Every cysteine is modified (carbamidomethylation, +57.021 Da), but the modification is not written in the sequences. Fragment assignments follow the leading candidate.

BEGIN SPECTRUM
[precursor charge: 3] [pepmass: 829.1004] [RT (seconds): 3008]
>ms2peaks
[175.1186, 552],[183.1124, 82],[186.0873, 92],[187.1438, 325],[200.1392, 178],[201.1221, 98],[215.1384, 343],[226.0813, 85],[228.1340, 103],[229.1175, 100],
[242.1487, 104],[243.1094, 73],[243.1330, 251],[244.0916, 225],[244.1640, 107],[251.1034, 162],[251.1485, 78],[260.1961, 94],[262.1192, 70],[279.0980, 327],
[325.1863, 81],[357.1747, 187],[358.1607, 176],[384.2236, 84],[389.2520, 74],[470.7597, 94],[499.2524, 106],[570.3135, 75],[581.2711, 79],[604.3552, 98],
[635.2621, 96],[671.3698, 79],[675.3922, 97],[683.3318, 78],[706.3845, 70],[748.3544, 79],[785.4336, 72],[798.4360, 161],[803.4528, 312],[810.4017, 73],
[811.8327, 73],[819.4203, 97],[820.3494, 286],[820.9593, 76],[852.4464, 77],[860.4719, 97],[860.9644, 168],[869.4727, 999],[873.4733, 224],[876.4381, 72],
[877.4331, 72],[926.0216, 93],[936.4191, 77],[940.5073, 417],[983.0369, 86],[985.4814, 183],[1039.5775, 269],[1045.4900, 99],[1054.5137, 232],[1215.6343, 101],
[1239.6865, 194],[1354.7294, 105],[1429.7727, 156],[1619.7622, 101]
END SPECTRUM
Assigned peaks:
  175.1186 y1 +R
  604.3552 y5
  675.3922 y6 +A
  803.4528 y7 +Q
  940.5073 y8 +H
  470.7597 y8++
  1039.5775 y9 +V
  1239.6865 y11 +SI
  1354.7294 y12 +D
  785.4336 y14++ +SK
  820.9593 y15++ +A
  869.4727 y16++ +P
  926.0216 y17++ +L
  983.0369 y18++ +N
  279.0980 b2 +YD
  635.2621 b5 +LEN
  748.3544 b6 +L
  200.1392 y3-NH3++
  860.4719 y16-H2O++
  860.9644 y16-NH3++
  985.4814 b9-H2O
  251.1034 a2
  183.1124 internal SI-H2O
  201.1221 internal SI
  215.1384 internal LE-CO
  226.0813 internal EN-H2O
  228.1340 internal NL
  229.1175 internal DL
  243.1330 internal LE
  244.0916 internal EN
  325.1863 internal NLP
  357.1747 internal LEN
  358.1607 internal DLE
  384.2236 internal PASK
  499.2524 internal PASKD
Interpretation: YDLENLPASKDSIVHQAGMLKR, probability 99%
Modifications: none
Error: -0.0 ppm
Share of listed intensity explained: 67%
Protein match: Actin-related protein 2/3 complex subunit 2 (ARPC2, O15144)
Residues whose order the peaks leave open: Y1-D2, L3-E4, S9-K10, S12-I13, G18-K21

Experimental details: Source species: Homo sapiens. The sample: clinical group: rheumatoid arthritis; material: CD14+ monocytes; treatment: tocilizumab; time: 4 months; method: LC-MS/MS Q Exactive. Note that fragmentation was by HCD.